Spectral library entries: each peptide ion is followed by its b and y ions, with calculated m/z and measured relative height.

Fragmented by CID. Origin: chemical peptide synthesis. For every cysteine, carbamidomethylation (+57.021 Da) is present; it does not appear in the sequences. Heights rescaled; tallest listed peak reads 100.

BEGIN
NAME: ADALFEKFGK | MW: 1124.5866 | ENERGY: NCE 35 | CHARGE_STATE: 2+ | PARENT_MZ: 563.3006
Product m/z | Abund | Ion
:-: | :-: | :-:
187.071 | 6 | b2
204.134 | 1 | y2
258.108 | 26 | b3
351.203 | 2 | y3
371.193 | 10 | b4
378.208 | 6 | y6^2
434.750 | 10 | y7^2
461.737 | 5 | b8^2
470.269 | 100 | y8^2
479.298 | 23 | y4
490.248 | 6 | b9^2
518.261 | 8 | b5
527.782 | 30 | y9^2
608.340 | 31 | y5
647.304 | 7 | b6
755.409 | 92 | y6
868.493 | 22 | y7
922.467 | 1 | b8
939.530 | 11 | y8
979.488 | 7 | b9
END

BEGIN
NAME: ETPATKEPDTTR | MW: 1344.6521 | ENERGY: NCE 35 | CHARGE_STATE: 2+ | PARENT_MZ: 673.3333
Product m/z | Abund | Ion
:-: | :-: | :-:
377.214 | 13 | y3
399.187 | 1 | b4
474.243 | 4 | y8^2
500.235 | 1 | b5
509.762 | 4 | y9^2
558.288 | 100 | y10^2
589.294 | 25 | y5
608.812 | 18 | y11^2
718.337 | 19 | y6
757.373 | 3 | b7
846.432 | 11 | y7
947.479 | 9 | y8
969.452 | 5 | b9
1018.516 | 2 | y9
1115.569 | 5 | y10
END

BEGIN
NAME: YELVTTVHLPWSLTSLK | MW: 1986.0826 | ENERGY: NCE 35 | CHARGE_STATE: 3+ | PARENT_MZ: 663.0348
Product m/z | Abund | Ion
:-: | :-: | :-:
293.113 | 14 | b2
406.197 | 7 | b3
466.266 | 2 | y8^2
472.248 | 1 | b8^2
505.266 | 3 | b4
522.808 | 1 | y9^2
528.790 | 2 | b9^2
591.338 | 3 | y10^2
640.872 | 2 | y11^2
648.393 | 1 | y6
691.396 | 4 | y12^2
741.919 | 33 | y13^2
791.454 | 31 | y14^2
847.996 | 100 | y15^2
912.517 | 6 | y16^2
931.525 | 7 | y8
END

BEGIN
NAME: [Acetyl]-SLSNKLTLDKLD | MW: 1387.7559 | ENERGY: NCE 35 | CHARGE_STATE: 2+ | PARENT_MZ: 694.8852
Product m/z | Abund | Ion
:-: | :-: | :-:
243.134 | 7 | b2
247.129 | 9 | y2
330.166 | 13 | b3
375.224 | 34 | y3
409.237 | 2 | y7^2
444.209 | 4 | b4
450.263 | 1 | b8^2
473.284 | 2 | y8^2
490.251 | 22 | y4
507.777 | 11 | b9^2
530.306 | 6 | y9^2
571.824 | 27 | b10^2
572.304 | 11 | b5
573.822 | 20 | y10^2
603.335 | 21 | y5
628.366 | 100 | b11^2
630.364 | 18 | y11^2
685.388 | 71 | b6
704.383 | 15 | y6
786.436 | 20 | b7
817.467 | 32 | y7
899.520 | 13 | b8
945.562 | 11 | y8
1014.547 | 82 | b9
1059.604 | 11 | y9
1142.642 | 38 | b10
1146.636 | 11 | y10
1259.721 | 1 | y11
END

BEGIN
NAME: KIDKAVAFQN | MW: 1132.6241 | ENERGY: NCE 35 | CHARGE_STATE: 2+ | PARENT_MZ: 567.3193
Product m/z | Abund | Ion
:-: | :-: | :-:
242.186 | 5 | b2
261.119 | 18 | y2
328.211 | 3 | b6^2
357.213 | 12 | b3
363.729 | 3 | b7^2
389.216 | 4 | y7^2
408.188 | 13 | y3
437.263 | 12 | b8^2
446.730 | 10 | y8^2
479.225 | 37 | y4
485.308 | 35 | b4
501.293 | 100 | b9^2
503.272 | 14 | y9^2
556.345 | 10 | b5
578.293 | 45 | y5
649.330 | 9 | y6
655.414 | 53 | b6
726.451 | 45 | b7
777.425 | 28 | y7
873.519 | 42 | b8
892.452 | 36 | y8
1001.578 | 12 | b9
1005.536 | 22 | y9
END

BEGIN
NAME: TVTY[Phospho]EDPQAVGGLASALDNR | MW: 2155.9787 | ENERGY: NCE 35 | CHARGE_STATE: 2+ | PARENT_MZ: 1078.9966
Product m/z | Abund | Ion
:-: | :-: | :-:
404.189 | 2 | y3
487.257 | 1 | y10^2
517.273 | 5 | y4
588.310 | 4 | y5
636.339 | 1 | y13^2
674.243 | 4 | b5
675.342 | 18 | y6
684.865 | 1 | y14^2
742.379 | 2 | y15^2
746.379 | 17 | y7
789.270 | 22 | b6
806.900 | 2 | y16^2
859.463 | 4 | y8
886.323 | 3 | b7
916.485 | 10 | y9
928.415 | 9 | y17^2
973.506 | 100 | y10
978.939 | 12 | y18^2
1014.382 | 13 | b8
1028.473 | 1 | y19^2
1072.575 | 4 | y11
1085.419 | 3 | b9
1143.612 | 17 | y12
1184.487 | 49 | b10
1241.509 | 5 | b11
1271.670 | 2 | y13
1298.530 | 2 | b12
1368.723 | 44 | y14
1411.614 | 7 | b13
1482.651 | 10 | b14
1483.750 | 16 | y15
1569.683 | 1 | b15
1612.792 | 5 | y16
1640.720 | 4 | b16
1753.804 | 3 | b17
1868.831 | 3 | b18
1982.874 | 2 | b19
END

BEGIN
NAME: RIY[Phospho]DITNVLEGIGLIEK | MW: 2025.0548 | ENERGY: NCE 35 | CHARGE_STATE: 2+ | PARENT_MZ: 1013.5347
Product m/z | Abund | Ion
:-: | :-: | :-:
389.239 | 15 | y3
502.324 | 9 | y4
513.222 | 4 | b3
528.250 | 19 | b8^2
559.345 | 61 | y5
584.792 | 9 | b9^2
592.848 | 2 | y11^2
628.249 | 79 | b4
649.313 | 9 | b10^2
672.429 | 11 | y6
677.824 | 10 | b11^2
699.914 | 1 | y13^2
729.451 | 74 | y7
734.366 | 3 | b12^2
741.333 | 34 | b5
757.427 | 1 | y14^2
762.877 | 13 | b13^2
819.419 | 5 | b14^2
842.381 | 10 | b6
858.493 | 38 | y8
875.961 | 5 | b15^2
878.942 | 8 | y15^2
935.484 | 3 | y16^2
940.482 | 8 | b16^2
956.424 | 50 | b7
971.577 | 80 | y9
1055.492 | 100 | b8
1070.646 | 22 | y10
1168.576 | 65 | b9
1184.688 | 17 | y11
1285.736 | 27 | y12
1297.619 | 94 | b10
1354.640 | 29 | b11
1398.820 | 47 | y13
1467.724 | 73 | b12
1513.847 | 4 | y14
1524.746 | 15 | b13
1637.830 | 26 | b14
1750.914 | 24 | b15
1756.877 | 2 | y15
1869.961 | 1 | y16
1879.957 | 9 | b16
END

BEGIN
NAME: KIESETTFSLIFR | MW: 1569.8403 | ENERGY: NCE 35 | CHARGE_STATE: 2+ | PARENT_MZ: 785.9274
Product m/z | Abund | Ion
:-: | :-: | :-:
242.186 | 3 | b2
322.187 | 8 | y2
371.229 | 10 | b3
395.203 | 1 | b7^2
435.271 | 12 | y3
458.261 | 4 | b4
468.737 | 1 | b8^2
512.253 | 1 | b9^2
548.355 | 12 | y4
568.795 | 5 | b10^2
587.304 | 13 | b5
625.337 | 2 | b11^2
635.388 | 27 | y5
665.338 | 6 | y11^2
688.351 | 9 | b6
721.880 | 12 | y12^2
883.504 | 32 | y7
936.467 | 11 | b8
984.551 | 66 | y8
1023.499 | 5 | b9
1113.594 | 24 | y9
1136.583 | 6 | b10
1200.626 | 67 | y10
1249.667 | 15 | b11
1329.668 | 100 | y11
1396.736 | 6 | b12
1442.753 | 39 | y12
END

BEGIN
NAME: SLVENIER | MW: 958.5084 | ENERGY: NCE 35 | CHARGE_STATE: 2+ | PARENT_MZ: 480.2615
Product m/z | Abund | Ion
:-: | :-: | :-:
175.119 | 6 | y1
201.123 | 44 | b2
300.192 | 18 | b3
304.162 | 15 | y2
380.203 | 45 | y6^2
417.246 | 7 | y3
429.234 | 9 | b4
436.745 | 3 | y7^2
531.289 | 23 | y4
543.277 | 2 | b5
656.361 | 5 | b6
660.331 | 67 | y5
759.400 | 100 | y6
785.404 | 3 | b7
END

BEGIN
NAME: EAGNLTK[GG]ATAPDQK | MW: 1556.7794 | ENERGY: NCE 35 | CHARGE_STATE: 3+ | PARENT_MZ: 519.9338
Product m/z | Abund | Ion
:-: | :-: | :-:
244.129 | 5 | y4^2
258.108 | 3 | b3
275.171 | 7 | y2
279.648 | 4 | y5^2
330.172 | 10 | y6^2
365.690 | 4 | y7^2
390.198 | 1 | y3
414.714 | 5 | b7^2
450.233 | 2 | b8^2
485.235 | 2 | b5
487.251 | 100 | y4
500.757 | 8 | b9^2
536.275 | 3 | b10^2
537.283 | 18 | y9^2
558.288 | 24 | y5
584.801 | 1 | b11^2
586.283 | 2 | b6
593.825 | 7 | y10^2
642.315 | 6 | b12^2
659.336 | 33 | y6
679.357 | 9 | y12^2
706.344 | 1 | b13^2
730.373 | 13 | y7
END